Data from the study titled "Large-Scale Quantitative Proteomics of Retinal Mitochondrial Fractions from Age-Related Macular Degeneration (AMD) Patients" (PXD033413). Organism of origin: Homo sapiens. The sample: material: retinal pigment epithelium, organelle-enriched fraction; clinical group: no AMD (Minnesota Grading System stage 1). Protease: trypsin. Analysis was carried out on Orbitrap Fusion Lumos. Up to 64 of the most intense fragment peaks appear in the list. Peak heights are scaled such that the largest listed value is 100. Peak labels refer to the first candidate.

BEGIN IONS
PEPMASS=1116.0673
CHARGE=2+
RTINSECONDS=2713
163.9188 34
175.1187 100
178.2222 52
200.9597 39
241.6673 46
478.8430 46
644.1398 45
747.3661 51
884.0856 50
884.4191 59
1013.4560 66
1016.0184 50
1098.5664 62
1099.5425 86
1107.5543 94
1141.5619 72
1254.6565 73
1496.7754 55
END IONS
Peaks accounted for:
ion	m/z
y1 +R	175.1187
y6	747.3661
y7 +H	884.4191
y8 +E	1013.4560
y9 +K	1141.5619
y10 +L	1254.6565
y16^2	1016.0184
p-NH3^2	1107.5543
Peptide: LSKEYDQLLKEHSELQDR - 90%
Modified residues: none
Error: -1.3 ppm
Explained intensity: 52%
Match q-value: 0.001
Protein: B-cell receptor-associated protein 29 (BCAP29, Q9UHQ4)
Position in protein: 215-232
Species: Homo sapiens